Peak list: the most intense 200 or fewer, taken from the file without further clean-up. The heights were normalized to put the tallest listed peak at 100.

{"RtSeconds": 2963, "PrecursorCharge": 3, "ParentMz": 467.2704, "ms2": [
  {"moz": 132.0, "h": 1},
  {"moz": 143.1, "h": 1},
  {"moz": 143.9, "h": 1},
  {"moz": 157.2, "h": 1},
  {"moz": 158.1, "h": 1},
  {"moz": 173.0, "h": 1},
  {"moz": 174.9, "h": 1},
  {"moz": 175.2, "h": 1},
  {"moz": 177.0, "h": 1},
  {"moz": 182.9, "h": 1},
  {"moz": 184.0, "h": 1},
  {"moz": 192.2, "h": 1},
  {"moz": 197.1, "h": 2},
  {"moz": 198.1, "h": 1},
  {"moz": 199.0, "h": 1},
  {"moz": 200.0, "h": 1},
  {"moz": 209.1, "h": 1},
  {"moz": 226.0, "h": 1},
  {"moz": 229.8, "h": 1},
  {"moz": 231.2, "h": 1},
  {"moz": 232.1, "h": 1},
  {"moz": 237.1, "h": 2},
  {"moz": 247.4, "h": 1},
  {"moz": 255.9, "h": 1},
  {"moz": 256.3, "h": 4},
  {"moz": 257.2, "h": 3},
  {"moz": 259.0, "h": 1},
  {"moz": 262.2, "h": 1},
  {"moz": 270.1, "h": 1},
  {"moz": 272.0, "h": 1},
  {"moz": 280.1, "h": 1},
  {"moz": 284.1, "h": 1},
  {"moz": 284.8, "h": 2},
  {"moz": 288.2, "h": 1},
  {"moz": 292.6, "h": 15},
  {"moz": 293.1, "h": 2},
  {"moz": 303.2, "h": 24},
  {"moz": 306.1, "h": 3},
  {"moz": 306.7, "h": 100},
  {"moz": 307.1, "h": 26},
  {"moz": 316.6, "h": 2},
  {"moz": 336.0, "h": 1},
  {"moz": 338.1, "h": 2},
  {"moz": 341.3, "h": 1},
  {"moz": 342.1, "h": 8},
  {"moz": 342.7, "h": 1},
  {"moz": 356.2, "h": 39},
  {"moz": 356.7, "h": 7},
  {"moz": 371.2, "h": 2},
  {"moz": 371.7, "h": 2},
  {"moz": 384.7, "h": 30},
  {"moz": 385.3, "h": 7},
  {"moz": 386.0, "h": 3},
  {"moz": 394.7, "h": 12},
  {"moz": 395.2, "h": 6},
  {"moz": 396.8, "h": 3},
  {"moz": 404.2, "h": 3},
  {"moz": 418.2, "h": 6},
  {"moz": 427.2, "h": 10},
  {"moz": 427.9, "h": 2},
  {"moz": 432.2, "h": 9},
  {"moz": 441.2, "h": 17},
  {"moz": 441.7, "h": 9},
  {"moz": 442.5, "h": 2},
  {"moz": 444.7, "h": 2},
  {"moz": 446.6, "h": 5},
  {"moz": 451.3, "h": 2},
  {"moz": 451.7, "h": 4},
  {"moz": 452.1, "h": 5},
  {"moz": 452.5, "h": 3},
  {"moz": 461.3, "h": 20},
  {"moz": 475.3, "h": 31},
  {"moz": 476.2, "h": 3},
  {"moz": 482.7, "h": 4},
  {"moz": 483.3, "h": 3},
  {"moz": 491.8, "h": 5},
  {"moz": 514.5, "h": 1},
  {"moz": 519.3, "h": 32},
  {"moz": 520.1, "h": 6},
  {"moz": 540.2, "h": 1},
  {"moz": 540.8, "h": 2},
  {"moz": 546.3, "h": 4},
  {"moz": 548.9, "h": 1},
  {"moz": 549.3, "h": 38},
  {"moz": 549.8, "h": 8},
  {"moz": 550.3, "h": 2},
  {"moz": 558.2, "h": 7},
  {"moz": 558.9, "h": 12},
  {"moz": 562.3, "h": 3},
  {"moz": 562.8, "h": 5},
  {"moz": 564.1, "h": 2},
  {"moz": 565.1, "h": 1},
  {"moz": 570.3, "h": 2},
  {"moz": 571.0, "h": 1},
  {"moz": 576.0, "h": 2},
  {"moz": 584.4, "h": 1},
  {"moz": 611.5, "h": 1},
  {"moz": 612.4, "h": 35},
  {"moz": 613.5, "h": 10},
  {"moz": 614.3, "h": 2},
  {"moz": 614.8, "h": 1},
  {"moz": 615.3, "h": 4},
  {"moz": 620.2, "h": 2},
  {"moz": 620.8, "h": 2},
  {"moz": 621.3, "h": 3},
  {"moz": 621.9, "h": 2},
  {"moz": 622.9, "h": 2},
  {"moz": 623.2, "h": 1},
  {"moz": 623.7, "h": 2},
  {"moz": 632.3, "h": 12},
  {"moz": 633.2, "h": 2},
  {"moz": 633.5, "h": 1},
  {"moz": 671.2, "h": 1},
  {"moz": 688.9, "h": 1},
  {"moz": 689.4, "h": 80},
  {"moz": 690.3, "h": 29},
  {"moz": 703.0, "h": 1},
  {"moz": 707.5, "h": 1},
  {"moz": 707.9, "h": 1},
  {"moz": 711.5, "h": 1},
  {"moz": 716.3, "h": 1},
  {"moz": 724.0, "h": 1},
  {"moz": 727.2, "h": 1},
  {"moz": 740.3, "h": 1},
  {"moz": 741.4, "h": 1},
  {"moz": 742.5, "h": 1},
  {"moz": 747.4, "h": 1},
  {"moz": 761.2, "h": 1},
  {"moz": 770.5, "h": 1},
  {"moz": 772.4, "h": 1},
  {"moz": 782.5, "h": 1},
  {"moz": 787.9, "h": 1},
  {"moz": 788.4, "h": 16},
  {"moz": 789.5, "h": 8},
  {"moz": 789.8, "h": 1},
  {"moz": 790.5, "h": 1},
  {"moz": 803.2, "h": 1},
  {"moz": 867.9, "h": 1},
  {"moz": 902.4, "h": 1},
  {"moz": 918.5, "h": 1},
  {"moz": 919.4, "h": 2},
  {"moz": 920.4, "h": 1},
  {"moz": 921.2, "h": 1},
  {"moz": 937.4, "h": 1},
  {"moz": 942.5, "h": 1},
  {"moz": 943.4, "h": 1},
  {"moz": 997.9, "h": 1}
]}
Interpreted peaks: y3 (303.2), y4 (418.2), y5 (519.3), y6 (632.3), y7 (689.4), y8 (788.4), y8^2+ (394.7), b1 (404.2), b2 (475.3), b3 (612.4), b3^2+ (306.7), b4^2+ (356.2), b5^2+ (384.7), b6^2+ (441.2), b7^2+ (491.8), b8^2+ (549.3), y6-17 (615.3), b6-18^2+ (432.2), prec-18^3+ (461.3), b2 M+1 (476.2), y5 M+1 (520.1), y6 M+1 (633.2), y7 M+1 (690.3), y8 M+1 (789.5)
Sequences that fit: {"(+304.21)-VAHVGLTDAGR": "high"}
Mods: a TMTpro tag on the N-terminus
Monoisotopic mass: 1398.7904 Da
Matched intensity: 67%
From protein: Transcriptional regulator, MarR family (KY5_0941c, A0A291Q2L3)
Location: 119-129
Observed mass: 1398.789 Da

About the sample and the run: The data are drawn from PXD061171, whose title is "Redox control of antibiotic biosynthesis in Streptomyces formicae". In terms of species, the sample is from Streptomyces formicae. Cleavage enzyme: trypsin. The instrument in this experiment was Orbitrap Eclipse; ions were fragmented by CID. Low-resolution MS/MS; allow 0.5 m/z on fragment masses.